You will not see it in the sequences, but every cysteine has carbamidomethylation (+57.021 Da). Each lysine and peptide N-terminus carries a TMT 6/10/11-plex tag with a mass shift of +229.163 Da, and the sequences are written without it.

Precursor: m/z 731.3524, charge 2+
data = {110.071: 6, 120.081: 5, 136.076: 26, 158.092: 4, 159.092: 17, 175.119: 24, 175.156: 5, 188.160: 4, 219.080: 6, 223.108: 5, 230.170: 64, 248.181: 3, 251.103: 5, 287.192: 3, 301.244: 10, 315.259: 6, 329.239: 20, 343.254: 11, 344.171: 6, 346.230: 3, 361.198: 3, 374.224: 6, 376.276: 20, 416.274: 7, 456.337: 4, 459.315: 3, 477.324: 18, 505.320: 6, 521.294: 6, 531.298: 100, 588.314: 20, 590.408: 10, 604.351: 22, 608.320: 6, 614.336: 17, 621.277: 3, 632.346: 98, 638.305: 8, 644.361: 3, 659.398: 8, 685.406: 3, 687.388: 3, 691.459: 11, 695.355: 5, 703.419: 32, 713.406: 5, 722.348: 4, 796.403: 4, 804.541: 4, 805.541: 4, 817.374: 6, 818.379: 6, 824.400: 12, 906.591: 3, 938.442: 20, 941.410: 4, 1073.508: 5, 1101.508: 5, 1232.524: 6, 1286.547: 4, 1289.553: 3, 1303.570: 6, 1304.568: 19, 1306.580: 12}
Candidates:
1. GSFSSENYWR [0.99]
Formula: C63[13C]4H93N16[15N]O20
Monoisotopic mass: 1460.6887 Da
Mass error: +1.0 ppm
Matched intensity: 31%
Residues whose order the peaks leave open: none
Fragment annotation:
ion	m/z
y1	175.119
y2	361.198
y4	638.305
y7	941.410
b1	287.192
b2	374.224
b3	521.294
b4	608.320
b5	695.355
b6	824.400
b7	938.442
b8	1101.508
y1-NH3	158.092
y2-NH3	344.171
y4-NH3	621.277
a2	346.230
a6	796.403
a8	1073.508
parent-H2O²⁺	722.348
imm. F	120.081
imm. Y	136.076
imm. W	159.092
tag ion	230.170

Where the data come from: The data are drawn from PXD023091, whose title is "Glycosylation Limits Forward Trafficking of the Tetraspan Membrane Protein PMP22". Derived from Homo sapiens. Sample conditions: strain: HEK293; material: cell lysate; treatment: anti-myc co-immunoprecipitation (PMP22 bait); extract: anti-myc immunoprecipitate; method: TMT 6-plex, MudPIT LC-MS/MS. Proteins were proteolysed with trypsin. Tandem mass spectra were obtained by HCD.